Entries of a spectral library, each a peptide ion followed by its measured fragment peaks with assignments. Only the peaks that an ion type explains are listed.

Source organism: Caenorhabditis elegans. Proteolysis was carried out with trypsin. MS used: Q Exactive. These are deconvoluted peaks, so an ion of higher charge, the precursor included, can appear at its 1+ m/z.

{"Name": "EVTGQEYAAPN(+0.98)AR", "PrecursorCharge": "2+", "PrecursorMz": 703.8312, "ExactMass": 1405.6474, "x": [175.118,201.123,229.118,246.155,287.134,312.156,458.237,529.272,600.311,763.373,892.417,1020.464,1077.491,1178.546], "intensity": [15,62,20,100,26,23,68,28,31,73,77,11,27,54], "label": ["y1","a2","b2","y2","TGQ internal","b3-18","y4","y5","y6","y7","y8","y9","y10","y11"]}
Estimated confidence: 0.99

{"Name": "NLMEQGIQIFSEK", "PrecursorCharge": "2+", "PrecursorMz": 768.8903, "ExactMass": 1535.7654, "x": [147.112,200.139,228.134,359.174,363.187,389.150,510.255,623.338,921.506,1178.603], "intensity": [18,100,53,13,16,9,8,6,45,34], "label": ["y1","a2","b2","b3","y3","MEQ internal","y4","y5","y8","y10"]}
Estimated confidence: 0.99